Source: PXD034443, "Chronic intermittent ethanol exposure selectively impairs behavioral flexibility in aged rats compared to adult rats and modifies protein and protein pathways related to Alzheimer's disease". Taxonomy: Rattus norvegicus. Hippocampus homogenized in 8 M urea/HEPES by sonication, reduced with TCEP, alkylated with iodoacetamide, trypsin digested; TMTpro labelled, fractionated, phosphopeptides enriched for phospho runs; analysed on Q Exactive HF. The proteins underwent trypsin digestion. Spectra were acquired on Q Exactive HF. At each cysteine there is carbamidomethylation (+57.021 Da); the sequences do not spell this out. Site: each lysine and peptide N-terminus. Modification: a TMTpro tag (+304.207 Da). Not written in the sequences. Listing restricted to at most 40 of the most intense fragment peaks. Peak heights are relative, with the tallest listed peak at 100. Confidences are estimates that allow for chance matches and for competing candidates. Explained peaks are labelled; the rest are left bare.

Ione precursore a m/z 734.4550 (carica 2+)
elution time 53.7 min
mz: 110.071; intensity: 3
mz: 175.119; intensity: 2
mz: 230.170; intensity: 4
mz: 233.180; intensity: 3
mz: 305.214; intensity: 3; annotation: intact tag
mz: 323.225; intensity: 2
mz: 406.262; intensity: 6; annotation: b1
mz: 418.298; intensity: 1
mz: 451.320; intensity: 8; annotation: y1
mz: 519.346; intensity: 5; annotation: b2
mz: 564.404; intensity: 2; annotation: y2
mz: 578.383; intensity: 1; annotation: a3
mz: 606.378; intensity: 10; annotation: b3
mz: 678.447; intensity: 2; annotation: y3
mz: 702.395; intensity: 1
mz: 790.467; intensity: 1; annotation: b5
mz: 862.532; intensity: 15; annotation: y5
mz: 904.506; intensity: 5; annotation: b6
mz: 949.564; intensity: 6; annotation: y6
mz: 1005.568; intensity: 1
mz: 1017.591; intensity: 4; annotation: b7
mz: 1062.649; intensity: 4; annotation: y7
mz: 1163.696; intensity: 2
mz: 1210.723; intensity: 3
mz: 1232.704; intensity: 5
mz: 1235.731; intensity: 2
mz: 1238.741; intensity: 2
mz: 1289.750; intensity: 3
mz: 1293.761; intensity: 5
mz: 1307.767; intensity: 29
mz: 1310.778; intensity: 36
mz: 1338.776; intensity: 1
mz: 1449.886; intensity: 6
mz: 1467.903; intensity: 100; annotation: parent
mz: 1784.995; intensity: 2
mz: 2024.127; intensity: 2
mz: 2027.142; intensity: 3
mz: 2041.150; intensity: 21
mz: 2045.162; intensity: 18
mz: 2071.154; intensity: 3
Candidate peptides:
1) TLSPSNLK, probability 99%
Precursor mass error: +0.0 ppm
Share of listed intensity explained: 52%
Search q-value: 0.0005
From protein: Microtubule-associated protein 7 (Map7, A0ABK0L9L9)
Protein positions: 334-341
Taxon: Rattus norvegicus